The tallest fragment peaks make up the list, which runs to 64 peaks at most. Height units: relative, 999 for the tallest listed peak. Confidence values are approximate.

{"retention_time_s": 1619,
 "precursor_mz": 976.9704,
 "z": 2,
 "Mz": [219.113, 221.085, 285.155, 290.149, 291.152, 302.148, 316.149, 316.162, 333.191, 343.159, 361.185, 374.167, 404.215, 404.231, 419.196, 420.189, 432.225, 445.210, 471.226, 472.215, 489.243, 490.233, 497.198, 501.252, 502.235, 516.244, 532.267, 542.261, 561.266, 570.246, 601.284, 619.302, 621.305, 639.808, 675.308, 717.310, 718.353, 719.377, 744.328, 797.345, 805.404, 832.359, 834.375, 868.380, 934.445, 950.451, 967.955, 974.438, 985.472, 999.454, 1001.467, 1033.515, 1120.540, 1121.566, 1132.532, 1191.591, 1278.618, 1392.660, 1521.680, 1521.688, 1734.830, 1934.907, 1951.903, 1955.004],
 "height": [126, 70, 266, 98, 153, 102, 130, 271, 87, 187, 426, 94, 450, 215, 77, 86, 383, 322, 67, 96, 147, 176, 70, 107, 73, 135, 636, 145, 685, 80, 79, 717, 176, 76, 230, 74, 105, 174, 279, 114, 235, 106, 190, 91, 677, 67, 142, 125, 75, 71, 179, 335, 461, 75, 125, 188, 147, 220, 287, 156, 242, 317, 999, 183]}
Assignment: FAAAAEGGSASVESVSGADAAK
Match confidence: good
PTMs: none; Precursor mass error: +7.1 ppm; Bonds covered: 14 of 21; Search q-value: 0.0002; From protein: Electron transfer flavoprotein subunit alpha (CCNA_00763, A0A0H3C7R1); Position in protein: 152-173; Species: Caulobacter vibrioides; Order not fixed by the main ion series: F1-A2, S14-V15, G17-A18, D19-K22
Assignments: 219.113 -> b2+ | 285.155 -> int AAAA | 290.149 -> b3+ | 316.149 -> int SVE | 333.191 -> a4+ | 343.159 -> int AAAE | 361.185 -> b4+ | 404.215 -> y4+ | 404.231 -> a5+ | 432.225 -> b5+ | 532.267 -> y6+ | 561.266 -> b6+ | 601.284 -> y7-H2O+ | 619.302 -> y7+ | 639.808 -> y14++ | 675.308 -> b8+ | 744.328 -> b9-H2O+ | 805.404 -> y9+ | 934.445 -> y10+ | 967.955 -> precursor-H2O++ | 1001.467 -> b12-H2O+ | 1033.515 -> y11+ | 1120.540 -> y12+ | 1191.591 -> y13+ | 1278.618 -> y14+ | 1392.660 -> y16+ | 1521.688 -> y17+ | 1734.830 -> y20+

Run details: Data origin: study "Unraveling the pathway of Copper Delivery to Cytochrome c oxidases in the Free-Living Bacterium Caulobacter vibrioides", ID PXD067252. The sample derives from Caulobacter vibrioides NA1000. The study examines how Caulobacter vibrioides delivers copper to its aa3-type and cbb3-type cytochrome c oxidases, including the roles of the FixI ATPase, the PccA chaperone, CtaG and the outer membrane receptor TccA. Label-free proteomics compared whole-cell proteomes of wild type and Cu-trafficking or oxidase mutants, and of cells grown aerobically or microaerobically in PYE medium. Experimental condition: strain: NA1000; material: whole cells. Protein digestion was performed with trypsin. Run on timsTOF Pro.